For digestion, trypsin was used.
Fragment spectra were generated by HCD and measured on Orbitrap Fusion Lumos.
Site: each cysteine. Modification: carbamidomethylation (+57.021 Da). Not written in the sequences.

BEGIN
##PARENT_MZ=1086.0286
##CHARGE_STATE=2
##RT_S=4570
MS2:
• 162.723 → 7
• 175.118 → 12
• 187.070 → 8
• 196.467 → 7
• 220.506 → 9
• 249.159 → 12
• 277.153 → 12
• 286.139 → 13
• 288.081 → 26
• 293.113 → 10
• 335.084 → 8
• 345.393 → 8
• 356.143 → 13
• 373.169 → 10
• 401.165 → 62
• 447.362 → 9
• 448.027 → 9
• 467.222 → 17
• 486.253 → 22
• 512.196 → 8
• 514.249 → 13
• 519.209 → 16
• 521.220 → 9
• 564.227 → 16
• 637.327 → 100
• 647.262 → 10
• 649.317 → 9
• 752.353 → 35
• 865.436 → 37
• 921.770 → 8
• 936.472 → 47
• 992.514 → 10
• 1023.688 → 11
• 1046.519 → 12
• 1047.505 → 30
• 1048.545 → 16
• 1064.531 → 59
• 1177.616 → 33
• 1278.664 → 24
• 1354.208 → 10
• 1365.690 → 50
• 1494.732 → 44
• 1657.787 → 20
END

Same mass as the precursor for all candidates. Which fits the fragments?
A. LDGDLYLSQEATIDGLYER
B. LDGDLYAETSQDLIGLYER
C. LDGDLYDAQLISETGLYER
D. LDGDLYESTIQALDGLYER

Result: D, LDGDLYESTIQALDGLYER. b and y ions with a match: 10 for A, 8 for B, 8 for C and 15 for D.

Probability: 99%
Fragment assignments:
  175.12 y1
  249.16 int LY-CO
  277.15 int LY
  286.14 b3
  288.08 int DGD
  293.11 int YE
  373.17 a4
  401.17 b4
  467.22 y3
  486.25 a5
  514.25 b5
  521.22 int DLYE
  637.33 y5
  752.35 y6
  865.44 y7
  936.47 y8
  1046.52 y9-H2O
  1047.51 y9-NH3
  1064.53 y9
  1177.62 y10
  1278.66 y11
  1365.69 y12
  1494.73 y13
  1657.79 y14